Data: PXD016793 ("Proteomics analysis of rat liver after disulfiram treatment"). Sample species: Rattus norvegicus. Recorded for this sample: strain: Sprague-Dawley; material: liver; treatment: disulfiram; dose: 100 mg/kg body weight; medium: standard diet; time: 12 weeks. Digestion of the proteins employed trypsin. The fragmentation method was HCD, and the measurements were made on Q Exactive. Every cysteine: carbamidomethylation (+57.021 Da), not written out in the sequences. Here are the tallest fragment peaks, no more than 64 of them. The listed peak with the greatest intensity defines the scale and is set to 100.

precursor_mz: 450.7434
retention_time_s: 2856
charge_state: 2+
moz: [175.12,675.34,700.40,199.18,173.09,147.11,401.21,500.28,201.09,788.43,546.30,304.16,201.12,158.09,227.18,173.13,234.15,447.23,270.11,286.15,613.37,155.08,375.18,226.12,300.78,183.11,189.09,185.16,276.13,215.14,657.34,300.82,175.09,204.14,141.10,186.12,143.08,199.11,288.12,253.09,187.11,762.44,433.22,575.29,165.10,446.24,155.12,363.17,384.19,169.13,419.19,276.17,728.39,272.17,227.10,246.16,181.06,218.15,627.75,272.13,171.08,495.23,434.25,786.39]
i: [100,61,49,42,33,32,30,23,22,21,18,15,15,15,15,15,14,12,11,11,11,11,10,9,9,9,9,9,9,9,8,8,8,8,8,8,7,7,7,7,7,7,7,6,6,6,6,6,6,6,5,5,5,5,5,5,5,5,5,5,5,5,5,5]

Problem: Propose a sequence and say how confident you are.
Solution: AESIVPER (0.99)

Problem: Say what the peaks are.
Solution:
m/z 158.09: y1-NH3
m/z 173.09: a2
m/z 175.12: y1
m/z 201.09: b2
m/z 270.11: b3-H2O
m/z 286.15: y2-H2O
m/z 288.12: b3
m/z 304.16: y2
m/z 384.19: y3-NH3
m/z 401.21: y3
m/z 500.28: y4
m/z 613.37: y5
m/z 700.40: y6

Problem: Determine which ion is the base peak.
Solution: m/z 175.12 is y1: the last residue (R), charge 1+.

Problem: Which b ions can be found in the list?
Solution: b2 and b3.

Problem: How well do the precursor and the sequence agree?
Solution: Error +1.1 ppm vs. calculated m/z 450.7429.

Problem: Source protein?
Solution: Diphosphomevalonate decarboxylase (Mvd, Q62967), residues 230 to 237.